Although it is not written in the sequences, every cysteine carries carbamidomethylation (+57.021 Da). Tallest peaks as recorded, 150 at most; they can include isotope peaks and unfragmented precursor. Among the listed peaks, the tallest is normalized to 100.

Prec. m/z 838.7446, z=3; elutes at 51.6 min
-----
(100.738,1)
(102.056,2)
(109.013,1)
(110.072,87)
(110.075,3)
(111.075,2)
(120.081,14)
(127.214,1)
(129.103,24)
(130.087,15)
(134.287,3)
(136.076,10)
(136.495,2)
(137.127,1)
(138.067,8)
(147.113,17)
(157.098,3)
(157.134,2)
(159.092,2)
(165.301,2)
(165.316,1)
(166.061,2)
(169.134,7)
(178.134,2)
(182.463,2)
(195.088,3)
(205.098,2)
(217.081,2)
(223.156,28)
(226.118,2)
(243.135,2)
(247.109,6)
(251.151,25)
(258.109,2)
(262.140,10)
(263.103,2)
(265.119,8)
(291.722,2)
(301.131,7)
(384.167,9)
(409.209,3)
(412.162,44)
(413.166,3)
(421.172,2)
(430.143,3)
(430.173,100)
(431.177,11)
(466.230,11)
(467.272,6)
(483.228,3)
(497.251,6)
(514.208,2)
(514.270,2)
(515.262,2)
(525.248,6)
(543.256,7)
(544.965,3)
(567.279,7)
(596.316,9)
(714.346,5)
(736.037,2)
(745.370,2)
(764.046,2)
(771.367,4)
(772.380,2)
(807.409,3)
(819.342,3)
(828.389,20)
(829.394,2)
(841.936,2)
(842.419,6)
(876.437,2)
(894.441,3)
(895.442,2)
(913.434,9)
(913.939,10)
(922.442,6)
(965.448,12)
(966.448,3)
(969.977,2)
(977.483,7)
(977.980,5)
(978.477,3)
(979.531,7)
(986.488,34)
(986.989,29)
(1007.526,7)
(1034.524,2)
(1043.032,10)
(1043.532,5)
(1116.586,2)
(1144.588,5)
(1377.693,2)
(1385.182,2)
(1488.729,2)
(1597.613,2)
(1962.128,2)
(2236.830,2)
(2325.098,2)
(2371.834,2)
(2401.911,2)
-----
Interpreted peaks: 430.173 [b3+], 110.072 [immonium H], 412.162 [b3-H2O+], 986.488 [y18++], 986.989 [y18++ iso1], 223.156 [int. HL-CO], 251.151 [int. HL], 129.103 [y1-H2O+], 828.389 [y8+], 147.113 [y1+], 130.087 [y1-NH3+], 120.081 [immonium F], 965.448 [y9+], 431.177 [b3+ iso1], 466.230 [y4+], 262.140 [y2+], 1043.032 [y19++], 136.076 [immonium Y], 596.316 [int. PVNRE], 265.119 [a2+], 567.279 [y5+], 977.483 [y18-H2O++], 301.131 [int. YH], 543.256 [b4+], 525.248 [b4-H2O+], 497.251 [int. NREP], 467.272 [int. PVNR], 714.346 [y6+], 1043.532 [y19++ iso1], 977.980 [y18-H2O++ iso1], 771.367 [y7+], 413.166 [b3-H2O+ iso1], 409.209 [y3+], 195.088 [int. HG], 978.477 [y18-H2O++ iso2], 483.228 [y9++], 966.448 [y9+ iso1], 421.172 [int. TGFD], 829.394 [y8+ iso1], 515.262 [a4+], 102.056 [a1+], 111.075 [immonium H iso1], 205.098 [int. GF], 1034.524 [y19-NH3++], 263.103 [int. FD]
Putative IDs: {"EYHLPVNREPNSLHGGFTGFDK": "secure"}
Elemental formula: C113H164N32O34; Calculated monoisotopic mass: 2513.2088 Da; Mass error: +1.3 ppm; Protein: Galactose mutarotase (Galm, Q8K157); Position in protein: 94-115; Protein's organism: Mus musculus; Neutral mass: 2513.212 Da; Stretches of unproven order: E1-H3, P5-L13

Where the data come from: Sample origin: Mus musculus. The sample: fraction: SAX fraction pH 3. Protein cleavage by trypsin. For these spectra the fragmentation method was HCD.